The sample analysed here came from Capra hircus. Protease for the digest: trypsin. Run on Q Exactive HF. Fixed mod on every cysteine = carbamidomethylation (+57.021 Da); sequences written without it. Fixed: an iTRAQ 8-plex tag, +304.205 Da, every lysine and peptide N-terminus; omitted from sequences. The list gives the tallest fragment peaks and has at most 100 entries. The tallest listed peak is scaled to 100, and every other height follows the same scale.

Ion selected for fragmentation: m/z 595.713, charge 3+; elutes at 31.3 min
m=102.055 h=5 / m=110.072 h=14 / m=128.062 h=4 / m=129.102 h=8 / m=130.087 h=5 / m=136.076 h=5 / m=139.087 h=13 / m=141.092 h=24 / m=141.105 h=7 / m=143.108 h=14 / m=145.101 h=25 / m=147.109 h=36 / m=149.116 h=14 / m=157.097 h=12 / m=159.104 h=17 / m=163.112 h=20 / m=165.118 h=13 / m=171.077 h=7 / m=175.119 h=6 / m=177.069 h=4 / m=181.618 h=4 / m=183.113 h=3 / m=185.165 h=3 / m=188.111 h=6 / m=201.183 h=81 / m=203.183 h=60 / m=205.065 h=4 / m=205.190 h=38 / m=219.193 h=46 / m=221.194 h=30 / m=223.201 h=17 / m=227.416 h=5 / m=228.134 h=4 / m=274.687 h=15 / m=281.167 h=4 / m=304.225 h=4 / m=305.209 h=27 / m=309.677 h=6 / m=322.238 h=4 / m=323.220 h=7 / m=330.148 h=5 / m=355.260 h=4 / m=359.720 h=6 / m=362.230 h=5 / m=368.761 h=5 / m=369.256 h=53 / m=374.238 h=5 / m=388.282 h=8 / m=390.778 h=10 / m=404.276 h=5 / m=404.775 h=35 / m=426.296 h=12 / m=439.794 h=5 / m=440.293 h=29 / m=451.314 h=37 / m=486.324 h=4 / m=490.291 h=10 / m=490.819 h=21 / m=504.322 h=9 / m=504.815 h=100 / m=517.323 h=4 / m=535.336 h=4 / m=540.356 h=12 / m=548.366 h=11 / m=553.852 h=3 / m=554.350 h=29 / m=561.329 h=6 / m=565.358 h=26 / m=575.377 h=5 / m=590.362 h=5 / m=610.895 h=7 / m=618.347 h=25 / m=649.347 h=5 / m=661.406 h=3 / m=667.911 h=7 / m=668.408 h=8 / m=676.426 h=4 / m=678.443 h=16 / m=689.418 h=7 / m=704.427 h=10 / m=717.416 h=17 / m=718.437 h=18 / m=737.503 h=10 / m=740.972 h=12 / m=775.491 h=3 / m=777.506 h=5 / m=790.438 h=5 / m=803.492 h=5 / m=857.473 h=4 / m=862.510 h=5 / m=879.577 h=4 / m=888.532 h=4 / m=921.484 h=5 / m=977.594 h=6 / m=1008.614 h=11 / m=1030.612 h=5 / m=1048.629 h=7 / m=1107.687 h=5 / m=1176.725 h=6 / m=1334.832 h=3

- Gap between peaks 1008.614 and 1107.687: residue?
  Spacing 99.073 -> valine (V), residue mass 99.068.

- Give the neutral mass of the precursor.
  The neutral mass is 1784.117 Da, from (m/z − 1.00728) × 3.

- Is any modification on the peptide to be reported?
  No, none.

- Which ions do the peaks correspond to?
  451.314 y1 +K
565.358 y2 +N
678.443 y3 +L
777.506 y4 +V
977.594 y6 +AE
1048.629 y7 +A
737.503 b1 +K
369.256 b1^2
404.775 b2^2 +A
879.577 b3 +A
440.293 b3^2
1008.614 b4 +E
504.815 b4^2
1107.687 b5 +V
554.350 b5^2
610.895 b6^2 +L
1334.832 b7 +N
667.911 b7^2
661.406 y3-NH3
888.532 y5-H2O
1030.612 y7-H2O
102.055 E immonium
305.209 cleaved tag
668.408 b7^2+i

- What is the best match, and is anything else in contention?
  KAAEVLNK
Probability correct: 0.99

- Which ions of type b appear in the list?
  b1, b2, b3, b4, b5, b6 and b7.

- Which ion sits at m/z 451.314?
  mz=451.314; ion=y1; description=the last residue (K), charge 1+